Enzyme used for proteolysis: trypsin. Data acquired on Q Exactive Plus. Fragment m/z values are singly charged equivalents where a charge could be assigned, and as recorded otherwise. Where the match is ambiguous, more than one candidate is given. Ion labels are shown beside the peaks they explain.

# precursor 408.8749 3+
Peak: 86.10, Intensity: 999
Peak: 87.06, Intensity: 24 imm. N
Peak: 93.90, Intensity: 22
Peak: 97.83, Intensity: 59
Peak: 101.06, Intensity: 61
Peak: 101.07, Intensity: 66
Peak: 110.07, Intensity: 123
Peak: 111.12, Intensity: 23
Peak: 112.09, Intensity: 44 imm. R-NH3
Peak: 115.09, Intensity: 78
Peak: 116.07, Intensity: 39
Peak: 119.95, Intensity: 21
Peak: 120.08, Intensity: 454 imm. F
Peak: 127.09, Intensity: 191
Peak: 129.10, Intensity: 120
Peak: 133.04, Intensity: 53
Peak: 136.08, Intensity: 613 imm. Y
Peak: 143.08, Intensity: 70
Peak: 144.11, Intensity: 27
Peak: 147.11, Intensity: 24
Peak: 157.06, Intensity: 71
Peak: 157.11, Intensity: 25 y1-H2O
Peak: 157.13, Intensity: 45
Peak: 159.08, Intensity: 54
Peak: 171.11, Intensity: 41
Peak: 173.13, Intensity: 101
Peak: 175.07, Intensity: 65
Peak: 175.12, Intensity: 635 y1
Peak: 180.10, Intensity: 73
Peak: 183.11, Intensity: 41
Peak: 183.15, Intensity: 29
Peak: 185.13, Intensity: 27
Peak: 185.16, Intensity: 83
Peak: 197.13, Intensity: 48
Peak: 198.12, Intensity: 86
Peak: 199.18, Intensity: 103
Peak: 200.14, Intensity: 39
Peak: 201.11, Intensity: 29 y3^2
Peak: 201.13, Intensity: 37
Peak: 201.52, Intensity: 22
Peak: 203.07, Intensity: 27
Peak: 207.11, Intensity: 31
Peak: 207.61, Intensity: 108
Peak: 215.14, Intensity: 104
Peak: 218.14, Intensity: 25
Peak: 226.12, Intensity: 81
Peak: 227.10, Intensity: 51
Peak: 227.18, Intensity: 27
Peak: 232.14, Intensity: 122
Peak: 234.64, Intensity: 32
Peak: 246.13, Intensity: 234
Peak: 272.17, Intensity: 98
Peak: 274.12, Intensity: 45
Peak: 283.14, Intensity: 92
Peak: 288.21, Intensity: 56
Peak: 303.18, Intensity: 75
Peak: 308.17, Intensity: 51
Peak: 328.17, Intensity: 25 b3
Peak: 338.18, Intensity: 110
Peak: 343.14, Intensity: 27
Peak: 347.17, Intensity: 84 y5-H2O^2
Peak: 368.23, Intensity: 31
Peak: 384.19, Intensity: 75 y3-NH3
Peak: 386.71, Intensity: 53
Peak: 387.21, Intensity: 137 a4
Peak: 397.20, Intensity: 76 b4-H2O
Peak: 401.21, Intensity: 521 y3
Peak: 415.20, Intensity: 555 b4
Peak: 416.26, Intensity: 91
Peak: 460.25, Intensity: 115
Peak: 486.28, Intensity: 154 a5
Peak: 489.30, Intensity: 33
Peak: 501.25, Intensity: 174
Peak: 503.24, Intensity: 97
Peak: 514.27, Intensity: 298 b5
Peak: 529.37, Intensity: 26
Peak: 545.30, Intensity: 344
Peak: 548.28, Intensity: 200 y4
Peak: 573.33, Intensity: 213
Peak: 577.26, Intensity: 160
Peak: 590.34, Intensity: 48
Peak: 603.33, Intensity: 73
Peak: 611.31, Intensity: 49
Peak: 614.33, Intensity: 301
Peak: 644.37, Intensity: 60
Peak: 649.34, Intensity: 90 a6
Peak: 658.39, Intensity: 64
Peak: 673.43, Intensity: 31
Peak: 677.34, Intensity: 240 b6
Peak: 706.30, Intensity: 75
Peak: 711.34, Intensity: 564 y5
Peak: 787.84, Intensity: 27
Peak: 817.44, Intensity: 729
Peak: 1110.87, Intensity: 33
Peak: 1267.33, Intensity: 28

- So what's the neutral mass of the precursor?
  M = (m/z − 1.00728) × 3 = 1223.603 Da.

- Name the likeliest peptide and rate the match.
  RGNSVYFPER
Certainty: firm
Alternative assignments: none close

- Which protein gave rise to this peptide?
  Ribonuclease R (rnr, A0A509JGU8), residues 323 to 332; the same sequence is also encoded elsewhere (other genes: 1).

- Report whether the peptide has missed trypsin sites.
  1 altogether: after R1.

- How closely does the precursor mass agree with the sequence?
  The deviation from the calculated m/z of 408.8755 is -1.5 ppm.